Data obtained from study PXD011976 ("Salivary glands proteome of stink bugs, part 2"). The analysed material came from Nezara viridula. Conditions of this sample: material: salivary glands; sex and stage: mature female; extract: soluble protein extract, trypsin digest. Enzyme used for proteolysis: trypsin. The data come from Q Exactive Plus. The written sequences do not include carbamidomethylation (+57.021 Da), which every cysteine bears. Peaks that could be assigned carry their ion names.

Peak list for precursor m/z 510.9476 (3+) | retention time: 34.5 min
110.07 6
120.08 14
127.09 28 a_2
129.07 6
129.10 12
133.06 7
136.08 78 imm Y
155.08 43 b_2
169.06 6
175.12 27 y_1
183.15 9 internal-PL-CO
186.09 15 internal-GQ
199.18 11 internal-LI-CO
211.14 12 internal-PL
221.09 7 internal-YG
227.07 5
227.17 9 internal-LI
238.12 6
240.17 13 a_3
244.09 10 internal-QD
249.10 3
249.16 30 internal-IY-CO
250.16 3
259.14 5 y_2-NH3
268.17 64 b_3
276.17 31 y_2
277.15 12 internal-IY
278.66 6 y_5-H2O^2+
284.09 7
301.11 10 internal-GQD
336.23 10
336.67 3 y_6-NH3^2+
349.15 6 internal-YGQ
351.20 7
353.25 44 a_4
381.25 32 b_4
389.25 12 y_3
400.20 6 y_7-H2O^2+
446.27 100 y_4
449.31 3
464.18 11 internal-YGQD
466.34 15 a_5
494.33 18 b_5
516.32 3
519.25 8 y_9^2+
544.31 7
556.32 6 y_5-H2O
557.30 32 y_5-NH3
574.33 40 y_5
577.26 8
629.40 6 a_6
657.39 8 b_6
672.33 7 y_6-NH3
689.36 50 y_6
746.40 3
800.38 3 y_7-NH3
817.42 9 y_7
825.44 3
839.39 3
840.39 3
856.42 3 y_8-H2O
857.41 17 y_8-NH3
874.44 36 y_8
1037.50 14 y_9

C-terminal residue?
The residue is arginine (R).

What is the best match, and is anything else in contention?
GPLIIYGQDQGLTR
Estimated confidence: 99%

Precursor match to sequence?
The m/z should be 510.9473 in theory, so the error is +0.5 ppm.